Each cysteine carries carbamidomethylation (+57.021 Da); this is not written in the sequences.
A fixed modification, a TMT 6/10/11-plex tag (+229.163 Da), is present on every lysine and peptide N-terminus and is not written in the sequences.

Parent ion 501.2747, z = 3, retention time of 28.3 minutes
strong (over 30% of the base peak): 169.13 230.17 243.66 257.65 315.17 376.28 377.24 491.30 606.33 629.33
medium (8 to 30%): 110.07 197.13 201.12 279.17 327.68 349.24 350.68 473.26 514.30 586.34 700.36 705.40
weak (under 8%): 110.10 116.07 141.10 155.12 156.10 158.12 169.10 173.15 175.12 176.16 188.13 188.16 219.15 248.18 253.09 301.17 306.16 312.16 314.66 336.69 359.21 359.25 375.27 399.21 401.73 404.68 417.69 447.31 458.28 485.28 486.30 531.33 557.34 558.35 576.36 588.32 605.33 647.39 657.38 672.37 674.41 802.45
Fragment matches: y1 (376.28) | y2 (491.30) | y3 (606.33) | y4 (705.40) | y5 (802.45) | y5²⁺ (401.73) | b1 (377.24) | b2 (514.30) | b2²⁺ (257.65) | b3 (629.33) | b3²⁺ (315.17) | b4 (700.36) | b4²⁺ (350.68) | b5²⁺ (399.21) | y1-NH3 (359.25) | y3-H2O (588.32) | b3-H2O²⁺ (306.16) | a1 (349.24) | a2 (486.30) | a4 (672.37) | internal AP-CO (141.10) | internal AP (169.10) | internal PV-CO (169.13) | internal PV (197.13) | internal HD (253.09) | internal PVD (312.16) | imm(H) (110.07) | whole tag (230.17)
Candidate sequences:
* FHDAPVDDK - high, 99%
Mods: only the fixed ones
Calculated monoisotopic mass: 1500.7978 Da
Precursor error: +2.9 ppm
Explained intensity: 75%
Bonds covered: 8 of 8
Taxon: Mus musculus
Residues the ladder does not order: none

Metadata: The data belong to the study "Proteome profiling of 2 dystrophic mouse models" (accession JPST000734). Source species: Mus musculus. enzyme=trypsin. Recorded with HCD fragmentation (instrument: Q Exactive).